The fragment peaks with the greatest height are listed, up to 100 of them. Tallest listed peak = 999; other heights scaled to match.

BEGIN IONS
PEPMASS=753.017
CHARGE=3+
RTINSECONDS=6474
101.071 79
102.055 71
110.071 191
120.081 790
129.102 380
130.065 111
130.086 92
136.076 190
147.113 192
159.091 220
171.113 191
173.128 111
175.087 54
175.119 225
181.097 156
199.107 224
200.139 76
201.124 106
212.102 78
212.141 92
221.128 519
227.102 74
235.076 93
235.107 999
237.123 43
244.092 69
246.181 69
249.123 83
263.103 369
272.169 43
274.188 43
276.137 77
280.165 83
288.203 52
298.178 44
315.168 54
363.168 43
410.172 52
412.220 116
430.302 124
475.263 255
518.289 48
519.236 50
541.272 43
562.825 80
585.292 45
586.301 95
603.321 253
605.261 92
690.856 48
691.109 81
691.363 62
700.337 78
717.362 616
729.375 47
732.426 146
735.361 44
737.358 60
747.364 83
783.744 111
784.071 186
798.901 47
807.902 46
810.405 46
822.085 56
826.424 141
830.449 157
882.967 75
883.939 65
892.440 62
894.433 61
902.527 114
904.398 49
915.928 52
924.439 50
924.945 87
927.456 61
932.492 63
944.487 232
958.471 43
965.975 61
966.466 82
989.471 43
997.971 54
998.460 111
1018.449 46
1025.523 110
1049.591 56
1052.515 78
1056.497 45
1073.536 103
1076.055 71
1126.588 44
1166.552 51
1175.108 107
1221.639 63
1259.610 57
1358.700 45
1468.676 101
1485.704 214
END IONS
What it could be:
#1 DFFSM(ox)KPEWENLNQSNVR (prob. 99%)
Modifications: oxidation on M5
Monoisotopic mass: 2256.0270 Da
Cleavages seen: 12 of 17
Organism: Mus musculus
Observed mass: 2256.029 Da
Residues whose order the peaks leave open: D1-F2, S4-K6, P7-E8, S15-N16
Ion assignments: y1 at 175.119, y2 at 274.188, y4 at 475.263, y5 at 603.321, y6 at 717.362, y7 at 830.449, y8 at 944.487, y9 at 1073.536, y10 at 1259.610, y12 at 1485.704, y15^2 at 924.439, y16^2 at 997.971, b2 at 263.103, b3 at 410.172, y5-NH3 at 586.301, y6-NH3 at 700.337, y8-NH3 at 927.456, y9-NH3 at 1056.497, y12-NH3 at 1468.676, y13-NH3^2 at 798.901, y15-CH4SO^2 at 892.440, y15-NH3^2 at 915.928, y16-CH4SO^2 at 965.975, y16-NH3^2 at 989.471, a2 at 235.107, int(PE-CO) at 199.107, int(PE) at 227.102, int(SM(ox)) at 235.076, int(EN) at 244.092, int(M(ox)K) at 276.137, int(SM(ox)K) at 363.168, immonium Q at 101.071, immonium E at 102.055, immonium F at 120.081, immonium W at 159.091, y15^2 iso1 at 924.945

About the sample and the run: The sample material stems from Mus musculus. Recorded for this sample: genotype: wild type; material: forebrain; extract: integral membrane fraction (carbonate-extracted); time: adult. The digest was prepared with trypsin.